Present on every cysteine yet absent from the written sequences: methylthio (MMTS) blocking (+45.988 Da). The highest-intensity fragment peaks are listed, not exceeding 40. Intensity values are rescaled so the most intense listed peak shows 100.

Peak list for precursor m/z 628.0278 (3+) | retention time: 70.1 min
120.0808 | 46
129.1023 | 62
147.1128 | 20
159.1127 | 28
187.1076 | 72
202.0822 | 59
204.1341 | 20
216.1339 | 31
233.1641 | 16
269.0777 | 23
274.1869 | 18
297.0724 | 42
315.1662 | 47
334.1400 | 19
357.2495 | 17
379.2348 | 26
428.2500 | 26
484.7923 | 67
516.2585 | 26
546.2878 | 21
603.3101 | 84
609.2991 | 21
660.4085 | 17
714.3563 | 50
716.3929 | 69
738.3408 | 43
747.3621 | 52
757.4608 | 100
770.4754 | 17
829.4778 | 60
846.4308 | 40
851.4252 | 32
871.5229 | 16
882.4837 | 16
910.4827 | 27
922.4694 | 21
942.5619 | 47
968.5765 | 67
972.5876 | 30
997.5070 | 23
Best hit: DRPFPTPVSKPPVFLGK
Probability: 99%
Modifications: none | Chemical formula: C90H140N22O22 | Theoretical neutral mass: 1881.0513 Da | Matched intensity: 37% | Bond coverage: 9 of 16 | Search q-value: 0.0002 | Source protein: Dihydrolipoamide acetyltransferase component of pyruvate dehydrogenase complex (Dbt, F7EMY8) | Observed mass: 1881.062 Da | Residues whose order the peaks leave open: D1-F4, P5-T6, P7-V8, P12-F14
Identified fragments: Imm-F = 120.0808; y1-H2O+ = 129.1023; y1+ = 147.1128; y3++ = 159.1127; y2-NH3+ = 187.1076; y2+ = 204.1341; y7++ = 379.2348; b4+ = 516.2585; y6+ = 660.4085; b6+ = 714.3563; y7+ = 757.4608; a8+ = 882.4837; b8+ = 910.4827; y9+ = 972.5876; b9+ = 997.5070
Apparently also in the isolation window: SNILLLGPTGSGK [z=2] - b2+ = 202.0822; b3+ = 315.1662; b4+ = 428.2500; y6+ = 546.2878; y7+ = 603.3101; y8+ = 716.3929; y9+ = 829.4778; y10+ = 942.5619

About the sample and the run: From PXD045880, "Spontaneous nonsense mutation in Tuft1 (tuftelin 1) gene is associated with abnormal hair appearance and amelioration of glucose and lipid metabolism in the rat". Organism: Rattus norvegicus. Digestion enzyme: trypsin. MS instrument: Orbitrap Exploris 480 | fragmentation: HCD.